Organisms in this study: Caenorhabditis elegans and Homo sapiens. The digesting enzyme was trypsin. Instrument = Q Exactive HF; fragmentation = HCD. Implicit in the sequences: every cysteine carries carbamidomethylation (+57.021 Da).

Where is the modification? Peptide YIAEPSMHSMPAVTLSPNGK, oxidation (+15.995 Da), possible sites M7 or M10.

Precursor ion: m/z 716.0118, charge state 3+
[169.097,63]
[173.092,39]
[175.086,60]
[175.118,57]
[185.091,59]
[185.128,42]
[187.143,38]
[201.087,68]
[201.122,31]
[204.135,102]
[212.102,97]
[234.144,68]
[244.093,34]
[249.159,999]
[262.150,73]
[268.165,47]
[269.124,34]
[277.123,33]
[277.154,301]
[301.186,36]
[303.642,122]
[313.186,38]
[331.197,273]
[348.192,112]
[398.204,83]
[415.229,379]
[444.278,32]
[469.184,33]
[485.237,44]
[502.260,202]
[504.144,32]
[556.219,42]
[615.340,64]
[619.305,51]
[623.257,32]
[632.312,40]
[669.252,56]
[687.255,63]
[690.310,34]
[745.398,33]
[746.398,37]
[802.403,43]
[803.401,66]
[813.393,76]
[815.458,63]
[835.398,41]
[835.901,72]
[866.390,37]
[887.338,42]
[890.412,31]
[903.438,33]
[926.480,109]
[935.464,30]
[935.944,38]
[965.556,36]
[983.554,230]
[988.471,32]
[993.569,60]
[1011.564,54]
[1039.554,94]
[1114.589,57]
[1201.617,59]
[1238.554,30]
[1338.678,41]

The peptide is YIAEPSM[Oxidation]HSMPAVTLSPNGK; the site is M7. The signal assigned to y11 at 1114.589, y12 at 1201.617 and y13 at 1338.678 is compatible with M7 and not with M10.

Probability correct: 0.99
Peak labels: 249.159 a2 | 415.229 y4 | 277.154 b2 | 983.554 y10 | 502.260 y5 | 348.192 b3 | 204.135 y2 | 212.102 internal PN | 398.204 y4-NH3 | 835.901 y16²⁺ isotope | 201.087 internal AE | 803.401 y16-CH4SO²⁺ | 615.340 y6 | 169.097 internal PA | 687.255 internal PSM[Oxidation]HSM | 815.458 y8 | 185.091 internal PS | 1201.617 y12 | 1114.589 y11 | 268.165 internal PAV | 485.237 y5-NH3 | 556.219 internal PSM[Oxidation]HS | 185.128 internal IA | 1338.678 y13 | 835.398 y16²⁺ | 173.092 internal AE-CO | 866.390 b16²⁺ | 965.556 y10-H2O | 269.124 internal PNG | 469.184 internal PSM[Oxidation]H | 903.438 y18-CH4SO²⁺ | 201.122 internal VT | 935.464 y18²⁺